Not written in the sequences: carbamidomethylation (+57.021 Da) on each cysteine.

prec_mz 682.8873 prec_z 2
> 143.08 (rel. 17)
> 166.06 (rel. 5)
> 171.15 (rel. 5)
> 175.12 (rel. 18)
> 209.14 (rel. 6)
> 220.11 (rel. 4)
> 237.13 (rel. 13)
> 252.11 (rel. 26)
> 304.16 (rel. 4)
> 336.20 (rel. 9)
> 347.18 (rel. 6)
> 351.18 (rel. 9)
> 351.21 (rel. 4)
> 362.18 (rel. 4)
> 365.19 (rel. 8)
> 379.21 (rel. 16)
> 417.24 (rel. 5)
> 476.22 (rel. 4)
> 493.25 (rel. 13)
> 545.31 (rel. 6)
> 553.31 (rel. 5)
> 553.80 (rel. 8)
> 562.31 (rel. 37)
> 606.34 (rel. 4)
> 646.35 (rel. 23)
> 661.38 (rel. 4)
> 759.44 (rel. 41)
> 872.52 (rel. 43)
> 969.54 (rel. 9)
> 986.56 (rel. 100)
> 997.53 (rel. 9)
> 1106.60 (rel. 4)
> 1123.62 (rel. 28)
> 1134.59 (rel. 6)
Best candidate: (carb)-VVHNILTQLER [99%]
Intensity explained: 90% | Protein: Sp110 nuclear body protein (SP110, Q9HB58) | Neutral mass: 1363.760 Da | Order not shown by the fragments: none
Peak labels:
175.12: y1
304.16: y2
417.24: y3
545.31: y4
646.35: y5
759.44: y6
872.52: y7
986.56: y8
1123.62: y9
562.31: y9^2+
143.08: b1
379.21: b3
493.25: b4
606.34: b5
969.54: y8-17
1106.60: y9-17
553.31: y9-18^2+
553.80: y9-17^2+
476.22: b4-17
351.21: a3
209.14: int VH-28
237.13: int VH
252.11: int HN
351.18: int VHN
365.19: int HNI

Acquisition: This one is from Homo sapiens. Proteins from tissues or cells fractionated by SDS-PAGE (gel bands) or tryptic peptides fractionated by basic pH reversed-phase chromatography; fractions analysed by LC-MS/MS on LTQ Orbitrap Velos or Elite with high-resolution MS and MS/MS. Experimental condition: clinical group: histologically normal; time: adult; material: CD4+ T cells; extract: basic reversed-phase peptide fractionation; method: basic reversed-phase fractionation, LTQ Orbitrap Elite; fraction: 01. The protein sample was treated with trypsin for digestion. Tandem mass spectra were obtained by HCD.